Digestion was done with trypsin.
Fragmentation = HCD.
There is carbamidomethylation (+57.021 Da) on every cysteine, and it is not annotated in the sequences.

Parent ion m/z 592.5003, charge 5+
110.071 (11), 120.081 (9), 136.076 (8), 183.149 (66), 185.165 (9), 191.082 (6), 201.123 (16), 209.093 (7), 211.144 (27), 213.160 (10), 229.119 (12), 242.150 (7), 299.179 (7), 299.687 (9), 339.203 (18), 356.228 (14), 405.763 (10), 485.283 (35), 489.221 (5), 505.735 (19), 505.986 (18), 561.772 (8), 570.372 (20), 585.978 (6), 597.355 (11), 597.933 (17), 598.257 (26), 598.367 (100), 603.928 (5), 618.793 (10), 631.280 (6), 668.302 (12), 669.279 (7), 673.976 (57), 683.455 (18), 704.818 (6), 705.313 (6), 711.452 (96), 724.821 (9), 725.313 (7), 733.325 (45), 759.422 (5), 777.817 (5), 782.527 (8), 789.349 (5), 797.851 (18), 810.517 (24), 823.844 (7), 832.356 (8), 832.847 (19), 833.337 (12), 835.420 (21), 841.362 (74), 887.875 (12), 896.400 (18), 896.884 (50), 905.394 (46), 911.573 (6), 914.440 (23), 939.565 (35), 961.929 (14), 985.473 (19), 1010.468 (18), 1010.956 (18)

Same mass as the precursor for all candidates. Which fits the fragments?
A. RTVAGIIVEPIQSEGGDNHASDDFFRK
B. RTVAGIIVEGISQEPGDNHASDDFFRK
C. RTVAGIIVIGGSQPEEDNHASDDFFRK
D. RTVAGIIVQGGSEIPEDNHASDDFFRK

Chosen: A (RTVAGIIVEPIQSEGGDNHASDDFFRK).

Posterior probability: 99%
Matched peaks:
m/z 597.355: y4
m/z 299.179: y4 2+
m/z 914.440: y7
m/z 985.473: y8
m/z 561.772: y9 2+
m/z 618.793: y10 2+
m/z 704.818: y12 2+
m/z 733.325: y13 2+
m/z 489.221: y13 3+
m/z 797.851: y14 2+
m/z 841.362: y15 2+
m/z 905.394: y16 2+
m/z 603.928: y16 3+
m/z 961.929: y17 2+
m/z 1010.468: y18 2+
m/z 673.976: y18 3+
m/z 485.283: b5
m/z 598.367: b6
m/z 299.687: b6 2+
m/z 711.452: b7
m/z 356.228: b7 2+
m/z 810.517: b8
m/z 405.763: b8 2+
m/z 939.565: b9
m/z 724.821: y13-NH3 2+
m/z 832.356: y15-H2O 2+
m/z 832.847: y15-NH3 2+
m/z 896.400: y16-H2O 2+
m/z 896.884: y16-NH3 2+
m/z 570.372: a6
m/z 683.455: a7
m/z 782.527: a8
m/z 911.573: a9
m/z 183.149: PI-CO internal
m/z 185.165: IV-CO internal
m/z 201.123: TV internal
m/z 211.144: PI internal
m/z 213.160: IV internal
m/z 229.119: VE internal
m/z 242.150: IQ internal
m/z 339.203: PIQ internal
m/z 110.071: imm H
m/z 120.081: imm F